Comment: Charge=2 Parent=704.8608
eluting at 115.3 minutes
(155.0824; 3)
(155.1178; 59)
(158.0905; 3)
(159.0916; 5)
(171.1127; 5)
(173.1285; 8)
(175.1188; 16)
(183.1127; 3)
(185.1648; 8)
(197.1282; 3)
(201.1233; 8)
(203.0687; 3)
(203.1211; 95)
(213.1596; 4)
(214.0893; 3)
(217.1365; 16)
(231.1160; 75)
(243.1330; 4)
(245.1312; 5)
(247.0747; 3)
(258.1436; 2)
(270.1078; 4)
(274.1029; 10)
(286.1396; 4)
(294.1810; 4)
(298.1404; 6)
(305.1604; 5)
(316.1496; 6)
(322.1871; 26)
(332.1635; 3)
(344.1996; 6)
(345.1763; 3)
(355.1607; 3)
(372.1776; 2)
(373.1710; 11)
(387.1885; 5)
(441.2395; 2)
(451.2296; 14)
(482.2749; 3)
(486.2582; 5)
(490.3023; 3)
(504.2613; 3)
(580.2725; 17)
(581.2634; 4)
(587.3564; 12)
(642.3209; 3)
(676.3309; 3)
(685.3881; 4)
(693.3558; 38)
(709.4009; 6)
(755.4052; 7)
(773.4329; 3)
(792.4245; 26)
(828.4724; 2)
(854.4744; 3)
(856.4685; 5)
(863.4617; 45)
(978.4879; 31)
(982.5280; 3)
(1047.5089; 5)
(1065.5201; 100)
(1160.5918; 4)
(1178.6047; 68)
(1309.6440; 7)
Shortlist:
1. VMISDAVLEEFR | confident
PTMs: none
Formula: C62H101N15O20S
Monoisotopic mass: 1407.7068 Da
Precursor error: +0.2 ppm
Cleavages seen: 11 of 11
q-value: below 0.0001
Measured neutral mass: 1407.707 Da
Stretches of unproven order: none
Peak labels:
m/z 158.0905: y(1)-NH3
m/z 171.1127: int. AV
m/z 173.1285: int. IS-CO
m/z 175.1188: y(1)
m/z 183.1127: int. IS-H2O
m/z 185.1648: int. VL-CO
m/z 201.1233: int. IS
m/z 203.1211: a(2)
m/z 213.1596: int. VL
m/z 217.1365: int. MI-CO
m/z 231.1160: b(2)
m/z 243.1330: int. LE
m/z 245.1312: int. MI
m/z 274.1029: int. SDA
m/z 286.1396: int. DAV
m/z 298.1404: int. ISD-H2O
m/z 305.1604: y(2)-NH3
m/z 316.1496: int. ISD
m/z 322.1871: y(2)
m/z 332.1635: int. MIS
m/z 344.1996: b(3)
m/z 372.1776: int. LEE
m/z 373.1710: int. SDAV
m/z 387.1885: int. ISDA
m/z 451.2296: y(3)
m/z 580.2725: y(4)
m/z 676.3309: y(5)-NH3
m/z 693.3558: y(5)
m/z 792.4245: y(6)
m/z 863.4617: y(7)
m/z 978.4879: y(8)
m/z 1047.5089: y(9)-H2O
m/z 1065.5201: y(9)
m/z 1160.5918: y(10)-H2O
m/z 1178.6047: y(10)
m/z 1309.6440: y(11)

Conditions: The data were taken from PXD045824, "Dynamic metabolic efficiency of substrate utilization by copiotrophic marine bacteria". Organisms in this study: Alteromonas macleodii and Ruegeria pomeroyi DSS-3. The proteins were cleaved with trypsin. MS used: Orbitrap Fusion.